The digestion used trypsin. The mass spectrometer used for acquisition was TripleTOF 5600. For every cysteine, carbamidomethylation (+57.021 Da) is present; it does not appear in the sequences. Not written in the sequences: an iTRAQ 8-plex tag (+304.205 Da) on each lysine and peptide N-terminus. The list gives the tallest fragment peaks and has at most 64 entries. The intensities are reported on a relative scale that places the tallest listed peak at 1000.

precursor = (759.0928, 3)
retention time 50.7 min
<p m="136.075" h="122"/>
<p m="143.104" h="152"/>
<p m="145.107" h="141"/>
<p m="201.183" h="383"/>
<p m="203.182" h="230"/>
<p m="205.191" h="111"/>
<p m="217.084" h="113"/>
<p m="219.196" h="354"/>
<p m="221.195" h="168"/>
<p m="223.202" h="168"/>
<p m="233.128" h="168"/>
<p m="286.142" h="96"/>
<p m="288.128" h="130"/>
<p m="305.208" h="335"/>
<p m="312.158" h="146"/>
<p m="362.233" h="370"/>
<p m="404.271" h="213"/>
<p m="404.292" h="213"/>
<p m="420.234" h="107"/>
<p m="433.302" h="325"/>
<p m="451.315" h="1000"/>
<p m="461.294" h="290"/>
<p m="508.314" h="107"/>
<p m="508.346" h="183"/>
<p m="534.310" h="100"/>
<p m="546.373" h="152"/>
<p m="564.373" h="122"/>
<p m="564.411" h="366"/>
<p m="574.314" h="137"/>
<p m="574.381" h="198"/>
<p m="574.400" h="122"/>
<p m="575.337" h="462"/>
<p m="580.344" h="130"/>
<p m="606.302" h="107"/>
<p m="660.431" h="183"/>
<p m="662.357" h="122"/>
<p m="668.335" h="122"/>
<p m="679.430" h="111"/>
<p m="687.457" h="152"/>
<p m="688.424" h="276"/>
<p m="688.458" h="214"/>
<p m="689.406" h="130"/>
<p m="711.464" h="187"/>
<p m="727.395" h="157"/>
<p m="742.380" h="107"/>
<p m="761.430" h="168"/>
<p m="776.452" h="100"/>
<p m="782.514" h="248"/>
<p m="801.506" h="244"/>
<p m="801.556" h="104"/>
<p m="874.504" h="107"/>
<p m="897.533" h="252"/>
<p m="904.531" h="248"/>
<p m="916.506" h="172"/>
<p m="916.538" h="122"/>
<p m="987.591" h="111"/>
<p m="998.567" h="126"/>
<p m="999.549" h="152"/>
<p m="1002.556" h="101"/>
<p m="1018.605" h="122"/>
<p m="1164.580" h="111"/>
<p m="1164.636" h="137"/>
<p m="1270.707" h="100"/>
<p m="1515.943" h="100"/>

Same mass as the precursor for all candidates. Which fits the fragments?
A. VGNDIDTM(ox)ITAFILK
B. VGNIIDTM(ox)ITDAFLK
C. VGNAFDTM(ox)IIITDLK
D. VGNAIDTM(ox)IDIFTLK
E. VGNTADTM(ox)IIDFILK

Which one? B, VGNIIDTM(ox)ITDAFLK.

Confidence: almost certain
Matched peaks:
305.208: intact tag
404.271: b1
433.302: a2
451.315: y1
461.294: b2
564.411: y2
575.337: b3
660.431: a4
688.424: b4
711.464: y3
782.514: y4
801.506: b5
897.533: y5
916.538: b6
998.567: y6
1164.636: b8